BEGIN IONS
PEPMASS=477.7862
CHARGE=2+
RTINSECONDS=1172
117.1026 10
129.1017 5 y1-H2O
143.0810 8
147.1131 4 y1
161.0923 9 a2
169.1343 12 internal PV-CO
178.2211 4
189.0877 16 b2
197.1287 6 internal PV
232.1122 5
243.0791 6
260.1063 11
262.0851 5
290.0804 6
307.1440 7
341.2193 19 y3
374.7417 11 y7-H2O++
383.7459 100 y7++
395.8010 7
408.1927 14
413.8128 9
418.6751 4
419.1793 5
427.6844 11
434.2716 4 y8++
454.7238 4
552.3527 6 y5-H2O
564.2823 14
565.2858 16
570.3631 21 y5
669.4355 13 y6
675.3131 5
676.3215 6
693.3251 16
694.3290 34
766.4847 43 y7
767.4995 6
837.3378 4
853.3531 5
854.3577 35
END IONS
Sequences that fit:
* STPVTKPPK, 99%
Modifications: none; Calculated monoisotopic mass: 953.5546 Da; Share of listed intensity explained: 51%; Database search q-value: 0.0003; Organism: Mus musculus; Order not fixed by the main ion series: T5-K6
Likely also present: VC[+57.0215]EGVTC[+57.0215]K (2+, m/z 476.72): 260.11 -> b2 | 307.14 -> y2 | 408.19 -> y3 | 564.28 -> y5 | 693.33 -> y6 | 853.35 -> y7

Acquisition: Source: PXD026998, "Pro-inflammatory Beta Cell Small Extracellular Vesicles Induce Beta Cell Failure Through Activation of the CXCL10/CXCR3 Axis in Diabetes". Source species: Mus musculus. Conditions of this sample: strain: MIN6; material: small extracellular vesicles from beta cells. The digesting enzyme was trypsin. MS instrument: Orbitrap Fusion Lumos | fragmentation: HCD.